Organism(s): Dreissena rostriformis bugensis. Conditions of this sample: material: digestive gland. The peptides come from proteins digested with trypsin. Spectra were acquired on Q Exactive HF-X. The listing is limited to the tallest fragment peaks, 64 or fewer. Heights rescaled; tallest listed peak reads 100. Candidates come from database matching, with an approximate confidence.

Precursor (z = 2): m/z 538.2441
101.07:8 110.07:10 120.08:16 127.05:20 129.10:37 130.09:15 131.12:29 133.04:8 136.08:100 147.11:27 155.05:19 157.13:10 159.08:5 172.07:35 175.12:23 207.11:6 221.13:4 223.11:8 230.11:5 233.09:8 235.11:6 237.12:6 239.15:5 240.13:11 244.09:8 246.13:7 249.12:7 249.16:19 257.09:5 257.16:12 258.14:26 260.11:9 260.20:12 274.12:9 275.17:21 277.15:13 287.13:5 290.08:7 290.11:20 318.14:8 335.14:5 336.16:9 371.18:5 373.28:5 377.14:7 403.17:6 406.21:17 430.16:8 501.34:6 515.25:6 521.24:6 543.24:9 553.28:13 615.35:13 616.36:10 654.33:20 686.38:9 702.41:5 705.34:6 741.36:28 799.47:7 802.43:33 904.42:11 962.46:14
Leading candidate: GNYSTFMQK [0.90]
Molecular formula: C47H70N12O15S; Theoretical neutral mass: 1074.4804 Da; Mass error: -6.3 ppm; Backbone bonds with an ion: 7 of 8; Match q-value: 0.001; Source protein: glutamine--fructose-6-phosphate transaminase (isomerizing) (DPMN_029945, A0A9D4RHL1); Protein positions: 302-310; Neutral mass: 1074.474 Da; Stretches of unproven order: G1-N2
Peak labels: [(136.08, "immonium Y"), (129.10, "y1-H2O"), (172.07, "b2"), (741.36, "y6"), (147.11, "y1"), (258.14, "y2-NH3"), (275.17, "y2"), (654.33, "y5"), (155.05, "b2-NH3"), (406.21, "y3"), (120.08, "immonium F"), (130.09, "y1-NH3"), (553.28, "y4"), (257.16, "y2-H2O"), (904.42, "y7"), (336.16, "int STF"), (260.11, "int MQ"), (101.07, "immonium Q"), (318.14, "int STF-H2O"), (249.12, "int TF"), (335.14, "b3"), (221.13, "int TF-CO")]